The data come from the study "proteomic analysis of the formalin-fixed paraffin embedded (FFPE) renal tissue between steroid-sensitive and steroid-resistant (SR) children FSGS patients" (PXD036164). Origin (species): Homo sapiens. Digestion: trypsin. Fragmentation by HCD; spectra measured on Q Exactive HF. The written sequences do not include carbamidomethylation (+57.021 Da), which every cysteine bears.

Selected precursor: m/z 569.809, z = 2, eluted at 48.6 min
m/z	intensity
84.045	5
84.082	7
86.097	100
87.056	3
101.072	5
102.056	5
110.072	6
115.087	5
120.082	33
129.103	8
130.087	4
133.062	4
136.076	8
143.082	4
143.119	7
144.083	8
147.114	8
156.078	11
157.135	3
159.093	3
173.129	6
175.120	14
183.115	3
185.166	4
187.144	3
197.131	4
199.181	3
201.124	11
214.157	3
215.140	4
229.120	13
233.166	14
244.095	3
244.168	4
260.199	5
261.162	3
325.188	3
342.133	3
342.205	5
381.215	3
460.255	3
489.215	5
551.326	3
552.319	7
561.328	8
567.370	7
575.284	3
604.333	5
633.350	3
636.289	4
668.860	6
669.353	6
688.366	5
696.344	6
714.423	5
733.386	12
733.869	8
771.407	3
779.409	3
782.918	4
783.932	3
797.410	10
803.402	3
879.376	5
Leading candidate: (+27.99)-LSITGTYDLK
Est. probability: 60%
Alternative assignments: none
Peak assignments: 147.11 y1+, 260.20 y2+, 797.41 y7+, 229.12 b2+, 342.21 b3+, 129.10 y1-H2O+, 130.09 y1-NH3+, 201.12 a2+, 84.08 Imm-K-NH3, 86.10 Imm-L/I, 136.08 Imm-Y